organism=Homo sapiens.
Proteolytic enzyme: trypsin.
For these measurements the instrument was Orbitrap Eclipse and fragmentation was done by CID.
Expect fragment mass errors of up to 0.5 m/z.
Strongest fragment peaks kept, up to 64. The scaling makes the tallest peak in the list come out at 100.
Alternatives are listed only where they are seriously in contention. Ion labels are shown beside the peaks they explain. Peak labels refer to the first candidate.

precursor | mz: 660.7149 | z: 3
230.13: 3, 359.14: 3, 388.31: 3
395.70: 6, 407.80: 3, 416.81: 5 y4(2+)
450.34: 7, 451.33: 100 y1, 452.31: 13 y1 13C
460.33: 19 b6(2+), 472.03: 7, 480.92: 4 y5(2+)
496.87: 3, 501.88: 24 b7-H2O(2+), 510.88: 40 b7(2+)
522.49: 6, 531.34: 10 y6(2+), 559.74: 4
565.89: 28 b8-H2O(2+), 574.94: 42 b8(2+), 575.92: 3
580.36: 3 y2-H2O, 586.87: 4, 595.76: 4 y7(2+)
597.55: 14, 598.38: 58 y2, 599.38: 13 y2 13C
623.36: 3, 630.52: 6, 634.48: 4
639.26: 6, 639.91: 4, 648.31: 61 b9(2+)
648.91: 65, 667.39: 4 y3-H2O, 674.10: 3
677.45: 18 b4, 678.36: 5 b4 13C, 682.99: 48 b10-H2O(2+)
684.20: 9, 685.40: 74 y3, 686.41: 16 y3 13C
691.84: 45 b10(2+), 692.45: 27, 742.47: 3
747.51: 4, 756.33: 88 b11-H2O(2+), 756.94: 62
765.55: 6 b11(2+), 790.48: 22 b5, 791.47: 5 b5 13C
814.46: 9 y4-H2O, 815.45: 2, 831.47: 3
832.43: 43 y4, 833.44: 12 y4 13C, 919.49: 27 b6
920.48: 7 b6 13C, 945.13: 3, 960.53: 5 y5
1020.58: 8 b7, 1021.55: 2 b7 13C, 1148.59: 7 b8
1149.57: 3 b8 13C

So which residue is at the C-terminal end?
Lysine, i.e. K.

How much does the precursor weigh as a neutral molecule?
That works out to 1979.123 Da: (m/z − 1.00728) × 3.

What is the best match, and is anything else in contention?
(tmtpro)-TTGIIETQFSFK(tmtpro), firm

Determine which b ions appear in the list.
b4, b5, b6, b7, b8, b9, b10 and b11.

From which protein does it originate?
Guanine nucleotide-binding protein G(t) subunit alpha-1 (GNAT1, P11488), residues 177 to 188 (other genes whose proteins hold it: 1).

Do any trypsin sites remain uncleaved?
It has none.

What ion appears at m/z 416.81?
m/z: 416.81 | Ion: y4(2+) | Description: the last 4 residues (FSFK), charge 2+